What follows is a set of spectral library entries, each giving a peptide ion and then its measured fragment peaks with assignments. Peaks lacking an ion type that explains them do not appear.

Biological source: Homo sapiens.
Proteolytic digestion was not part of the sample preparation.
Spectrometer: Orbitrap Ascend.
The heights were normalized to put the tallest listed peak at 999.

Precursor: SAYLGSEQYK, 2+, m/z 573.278
129.102 -> I=71 [y(1)-H2O]
131.081 -> I=100 [a(2)]
136.076 -> I=631 [immonium Y]
147.113 -> I=35 [y(1)]
159.076 -> I=51 [b(2)]
310.176 -> I=51 [y(2)]
322.140 -> I=208 [b(3)]
654.309 -> I=74 [y(5)]
693.321 -> I=42 [y(6)-H2O]
711.331 -> I=999 [y(6)]
824.417 -> I=426 [y(7)]
987.480 -> I=339 [y(8)]
Confidence: 99%